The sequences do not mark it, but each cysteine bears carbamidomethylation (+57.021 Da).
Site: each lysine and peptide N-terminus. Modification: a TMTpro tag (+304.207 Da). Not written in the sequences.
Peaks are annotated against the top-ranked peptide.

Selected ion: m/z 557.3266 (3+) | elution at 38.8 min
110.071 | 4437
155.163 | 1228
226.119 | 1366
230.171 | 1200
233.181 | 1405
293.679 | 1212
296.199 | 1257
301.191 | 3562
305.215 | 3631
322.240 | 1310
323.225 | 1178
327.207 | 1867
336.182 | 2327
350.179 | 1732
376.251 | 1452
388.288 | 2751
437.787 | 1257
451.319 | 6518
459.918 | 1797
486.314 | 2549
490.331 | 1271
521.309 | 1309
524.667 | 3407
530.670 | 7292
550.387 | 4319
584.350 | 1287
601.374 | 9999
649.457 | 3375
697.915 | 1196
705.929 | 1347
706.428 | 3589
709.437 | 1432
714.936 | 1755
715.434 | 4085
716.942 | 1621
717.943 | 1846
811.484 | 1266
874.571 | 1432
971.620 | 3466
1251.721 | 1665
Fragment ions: 451.319: y1 | 550.387: y2 | 649.457: y3 | 874.571: y5 | 437.787: y5^2+ | 971.620: y6 | 486.314: y6^2+ | 376.251: b1 | 350.179: b3^2+ | 601.374: b3-H3PO4 | 301.191: b3-H3PO4^2+ | 524.667: prec-H3PO4^3+ | 226.119: internal-PQ | 521.309: internal-PPQVV | 305.215: tag ion
Best match: ARS(ph)PPQVVK
Assignment confidence: almost certain
Intensity explained: 49% | Cleavages seen: 6 of 8 | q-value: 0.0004 | Taxon: Homo sapiens | Precursor neutral mass: 1668.958 Da | Order taken from the database: R2-S3, P5-Q6

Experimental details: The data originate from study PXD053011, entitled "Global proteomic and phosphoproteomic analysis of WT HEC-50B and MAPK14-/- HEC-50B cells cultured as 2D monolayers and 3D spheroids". This sample is of Homo sapiens origin. Experimental condition: strain: HEC-50B; material: cells; time: 12 days culture; extract: phosphopeptides (Fe-NTA enrichment); mixed conditions: wild type and MAPK14 knockout, 2D monolayer and 3D spheroid; fraction: 2. The digesting enzyme was trypsin. Mass spectrometer Orbitrap Exploris 480, fragmentation HCD.